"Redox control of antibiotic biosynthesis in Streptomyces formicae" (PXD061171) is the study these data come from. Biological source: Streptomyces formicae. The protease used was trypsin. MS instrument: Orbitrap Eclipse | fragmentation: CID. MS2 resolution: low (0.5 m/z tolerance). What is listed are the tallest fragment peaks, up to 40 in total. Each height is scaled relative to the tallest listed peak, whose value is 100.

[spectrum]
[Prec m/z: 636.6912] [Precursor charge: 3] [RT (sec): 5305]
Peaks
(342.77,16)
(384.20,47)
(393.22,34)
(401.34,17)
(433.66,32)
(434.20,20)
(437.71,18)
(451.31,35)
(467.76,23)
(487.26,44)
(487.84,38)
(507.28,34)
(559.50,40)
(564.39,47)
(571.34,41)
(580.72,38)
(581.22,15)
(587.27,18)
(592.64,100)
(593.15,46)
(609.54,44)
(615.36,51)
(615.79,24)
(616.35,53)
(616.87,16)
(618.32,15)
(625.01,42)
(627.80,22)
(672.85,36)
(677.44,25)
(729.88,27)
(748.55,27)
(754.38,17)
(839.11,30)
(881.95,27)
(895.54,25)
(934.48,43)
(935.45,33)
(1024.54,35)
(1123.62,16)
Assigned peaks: 401.34 = y3; 564.39 = y4; 677.44 = y5; 748.55 = y6; 895.54 = y7; 1024.54 = y8; 1123.62 = y9; 434.20 = b1; 571.34 = b2; 342.77 = b3(2+); 393.22 = b4(2+); 507.28 = b6(2+); 580.72 = b7(2+); 616.35 = b8(2+); 672.85 = b9(2+); 754.38 = b10(2+)
First choice: [+304.2071]-EHLTVEM[+15.9949]ALYLLR [almost certain, 99%]
Elemental formula: C80[13C]7H143N19[15N]2O24S | Precursor mass error: +0.3 ppm | Intensity explained: 37% | Neutral mass: 1907.052 Da | Residues whose order the peaks leave open: L11-R13